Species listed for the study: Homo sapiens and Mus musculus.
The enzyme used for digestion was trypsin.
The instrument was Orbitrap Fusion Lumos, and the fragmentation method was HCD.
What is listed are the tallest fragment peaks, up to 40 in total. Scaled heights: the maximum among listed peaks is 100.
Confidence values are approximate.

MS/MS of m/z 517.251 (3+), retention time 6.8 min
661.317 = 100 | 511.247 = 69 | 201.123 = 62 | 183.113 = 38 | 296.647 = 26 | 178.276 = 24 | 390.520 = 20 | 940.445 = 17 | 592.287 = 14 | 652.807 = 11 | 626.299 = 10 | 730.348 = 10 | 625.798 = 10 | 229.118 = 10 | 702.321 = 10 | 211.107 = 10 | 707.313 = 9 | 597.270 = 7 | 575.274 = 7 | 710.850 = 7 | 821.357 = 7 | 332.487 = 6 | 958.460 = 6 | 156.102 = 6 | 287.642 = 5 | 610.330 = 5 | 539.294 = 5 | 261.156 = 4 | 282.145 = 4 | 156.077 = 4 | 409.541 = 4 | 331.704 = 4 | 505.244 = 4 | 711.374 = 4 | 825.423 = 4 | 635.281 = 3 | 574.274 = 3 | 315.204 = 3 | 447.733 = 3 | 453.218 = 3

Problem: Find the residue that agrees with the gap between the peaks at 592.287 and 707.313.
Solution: The gap comes to 115.026. The residue that fits is aspartate (D), residue mass 115.027.

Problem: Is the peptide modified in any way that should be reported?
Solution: Yes. Mods: carbamidomethylation on C12.

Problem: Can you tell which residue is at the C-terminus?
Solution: It is lysine (K).

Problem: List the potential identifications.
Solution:
1. EVATRATNDERC(+57.02)K - 99%

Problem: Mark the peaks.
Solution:
y4: 592.287
y4^2+: 296.647
y5: 707.313
y6: 821.357
y9^2+: 575.274
y10^2+: 625.798
y11^2+: 661.317
y12^2+: 710.850
b2: 229.118
b9: 958.460
b12^2+: 702.321
y4-18: 574.274
y4-18^2+: 287.642
y11-17^2+: 652.807
b2-18: 211.107
b3-18: 282.145
b5-18: 539.294
b6-18: 610.330
b7-18: 711.374
b8-18: 825.423
b9-18: 940.445
a2: 201.123
prec-18^3+: 511.247
y10^2+ 13C: 626.299

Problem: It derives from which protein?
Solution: Tyrosine-protein phosphatase non-receptor type 21 (PTPN21, Q16825, Homo sapiens), residues 873 to 885.

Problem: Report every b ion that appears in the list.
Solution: b2, b9 and b12.

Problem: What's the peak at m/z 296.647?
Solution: m/z 296.647 is labelled y4^2+, which refers to the last 4 residues (ERCK), charge 2+.